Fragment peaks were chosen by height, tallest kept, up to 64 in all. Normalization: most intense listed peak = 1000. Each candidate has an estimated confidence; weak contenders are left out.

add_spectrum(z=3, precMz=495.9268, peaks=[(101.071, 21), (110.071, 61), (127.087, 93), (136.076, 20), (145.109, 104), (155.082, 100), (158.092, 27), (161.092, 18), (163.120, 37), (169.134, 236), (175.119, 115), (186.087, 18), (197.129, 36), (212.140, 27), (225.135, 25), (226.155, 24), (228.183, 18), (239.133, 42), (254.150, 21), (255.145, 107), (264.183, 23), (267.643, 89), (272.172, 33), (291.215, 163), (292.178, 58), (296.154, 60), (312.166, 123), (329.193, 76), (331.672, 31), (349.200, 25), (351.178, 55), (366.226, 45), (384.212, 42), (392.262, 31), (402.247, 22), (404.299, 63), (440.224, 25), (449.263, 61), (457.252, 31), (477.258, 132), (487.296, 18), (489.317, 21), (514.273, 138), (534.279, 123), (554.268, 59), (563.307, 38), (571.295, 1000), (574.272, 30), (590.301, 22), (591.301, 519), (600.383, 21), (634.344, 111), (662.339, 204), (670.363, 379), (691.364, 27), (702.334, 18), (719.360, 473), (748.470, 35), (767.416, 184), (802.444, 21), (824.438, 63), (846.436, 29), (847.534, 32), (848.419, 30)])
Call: [iTRAQ4plex]-FGQGGAGPVGGQGPR
Estimated confidence: near certain
Other possibilities: none
Elemental formula: C61[13C]3H100N21[15N]O19
Monoisotopic mass: 1484.7606 Da
Share of listed intensity explained: 82%
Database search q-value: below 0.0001
Source protein: Splicing factor, proline- and glutamine-rich (Sfpq, Q8VIJ6)
Residues: 659-673
Taxon: Mus musculus
Residues the ladder does not order: none
Marked peaks: 101.071 = imm(Q), 127.087 = internal GP-CO, 145.109 = intact tag, 155.082 = internal GP, 158.092 = y1-NH3+, 169.134 = internal PV-CO, 175.119 = y1+, 186.087 = internal GQ, 197.129 = internal PV, 254.150 = internal GPV, 255.145 = y2-NH3+, 264.183 = a1+, 272.172 = y2+, 292.178 = b1+, 312.166 = y3-NH3+, 329.193 = y3+, 349.200 = b2+, 384.212 = y8++, 440.224 = y4-NH3+, 449.263 = a3+, 457.252 = y4+, 477.258 = b3+, 514.273 = y5+, 534.279 = b4+, 554.268 = y6-NH3+, 563.307 = a5+, 571.295 = y6+, 574.272 = b5-NH3+, 591.301 = b5+, 634.344 = a6+, 662.339 = b6+, 670.363 = y7+, 691.364 = a7+, 702.334 = b7-NH3+, 719.360 = b7+, 767.416 = y8+, 824.438 = y9+

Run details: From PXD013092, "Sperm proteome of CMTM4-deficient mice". In terms of species, the sample is from Mus musculus. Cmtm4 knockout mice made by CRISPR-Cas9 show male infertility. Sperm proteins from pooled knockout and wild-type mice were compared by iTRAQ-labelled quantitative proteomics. Sample details: material: sperm; itraq mix: Cmtm4 knockout and wild type. Peptides were produced with trypsin as the protease. Instrument for these spectra: Q Exactive.